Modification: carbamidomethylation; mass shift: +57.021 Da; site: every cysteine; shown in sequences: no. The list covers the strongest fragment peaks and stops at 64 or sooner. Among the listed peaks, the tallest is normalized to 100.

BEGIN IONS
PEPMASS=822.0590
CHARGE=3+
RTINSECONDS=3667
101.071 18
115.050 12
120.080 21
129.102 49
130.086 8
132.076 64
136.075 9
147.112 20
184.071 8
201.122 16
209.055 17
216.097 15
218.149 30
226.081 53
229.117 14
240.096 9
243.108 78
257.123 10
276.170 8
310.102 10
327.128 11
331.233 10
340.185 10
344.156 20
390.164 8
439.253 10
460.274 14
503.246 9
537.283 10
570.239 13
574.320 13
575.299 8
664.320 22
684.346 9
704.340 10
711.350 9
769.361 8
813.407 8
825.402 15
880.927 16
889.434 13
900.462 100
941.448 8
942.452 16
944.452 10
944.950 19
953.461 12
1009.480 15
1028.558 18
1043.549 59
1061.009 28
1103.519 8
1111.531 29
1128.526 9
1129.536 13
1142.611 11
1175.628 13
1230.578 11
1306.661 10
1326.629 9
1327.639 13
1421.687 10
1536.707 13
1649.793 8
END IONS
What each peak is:
  101.071 Imm-Q
  120.080 Imm-F
  129.102 y1-18
  130.086 y1-17
  147.112 y1
  201.122 y2-17
  216.097 int SQ
  218.149 y2
  226.081 b2-17
  229.117 int LD
  243.108 b2
  257.123 int QQ
  276.170 int FK
  327.128 b3-17
  331.233 y3
  344.156 b3
  460.274 y4
  570.239 int PVEDE
  575.299 y5
  704.340 y6
  711.350 y12(2+)
  825.402 y14(2+)
  889.434 y15(2+)
  900.462 y8
  944.452 y16-18(2+)
  944.950 y16-17(2+)
  953.461 y16(2+)
  1028.558 y9
  1061.009 y18(2+)
  1111.531 y19(2+)
  1175.628 y10
  1306.661 y11
  1421.687 y12
  1536.707 y13
  1649.793 y14
Sequence: NQTSQQQLDDMFKPVEDEIAK
P(correct): 0.99
Modifications: none | Monoisotopic mass: 2463.1588 Da | Precursor error: -1.5 ppm | Explained intensity: 63% | Backbone bonds with an ion: 17 of 20 | Protein match: Talin-2-like (LOC116304195, A0A6P8IU60) | Neutral mass: 2463.155 Da

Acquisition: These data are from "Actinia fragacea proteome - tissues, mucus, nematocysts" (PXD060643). The sample under study is from Actinia fragacea. Recorded for this sample: extract: SDT buffer protein extract, trypsin digest. enzyme=trypsin. Data were collected on Q Exactive HF.